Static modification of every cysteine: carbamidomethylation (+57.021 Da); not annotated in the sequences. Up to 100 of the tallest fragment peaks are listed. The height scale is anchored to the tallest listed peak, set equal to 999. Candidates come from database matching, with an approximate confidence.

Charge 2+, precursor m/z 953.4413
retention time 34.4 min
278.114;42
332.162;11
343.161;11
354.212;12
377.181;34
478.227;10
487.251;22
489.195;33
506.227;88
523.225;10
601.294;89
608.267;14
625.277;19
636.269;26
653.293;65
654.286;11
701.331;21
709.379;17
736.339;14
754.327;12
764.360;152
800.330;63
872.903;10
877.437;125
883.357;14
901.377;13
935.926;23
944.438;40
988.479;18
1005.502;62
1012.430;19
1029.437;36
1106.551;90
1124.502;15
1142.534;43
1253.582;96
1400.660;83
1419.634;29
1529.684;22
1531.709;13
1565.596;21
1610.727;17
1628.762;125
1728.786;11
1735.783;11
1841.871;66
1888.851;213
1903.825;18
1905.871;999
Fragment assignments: 487.251 -> y4, 601.294 -> y5 +N, 764.360 -> y6 +Y, 877.437 -> y7 +I, 1005.502 -> y8 +Q, 1106.551 -> y9 +T, 1253.582 -> y10 +M(+15.99), 1400.660 -> y11 +F, 1529.684 -> y12 +E, 1628.762 -> y13 +V, 278.114 -> b2 +YN, 377.181 -> b3 +V, 506.227 -> b4 +E, 653.293 -> b5 +F, 800.330 -> b6 +M(+15.99), 901.377 -> b7 +T, 1029.437 -> b8 +Q, 1142.534 -> b9 +I, 1419.634 -> b11 +YN, 354.212 -> y3-H2O, 988.479 -> y8-NH3, 489.195 -> b4-NH3, 636.269 -> b5-NH3, 883.357 -> b7-H2O, 1124.502 -> b9-H2O, 478.227 -> a4, 944.438 -> precursor-H2O(2+), 1905.871 -> precursor, 343.161 -> internal NVE, 523.225 -> internal VEFM(+15.99)
Potential peptides:
1. YNVEFM(+15.99)TQIYNDQPK (prob. 99%)
Mass error: +3.5 ppm | Share of listed intensity explained: 82% | Cleavages seen: 10 of 14 | Neutral mass: 1904.868 Da

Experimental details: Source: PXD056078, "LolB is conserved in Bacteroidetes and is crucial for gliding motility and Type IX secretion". The material is from Flavobacterium johnsoniae. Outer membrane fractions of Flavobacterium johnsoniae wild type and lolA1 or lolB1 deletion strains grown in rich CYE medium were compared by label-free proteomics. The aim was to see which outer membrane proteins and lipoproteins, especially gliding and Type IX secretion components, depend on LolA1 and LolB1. Digest: trypsin. Acquired on timsTOF Pro.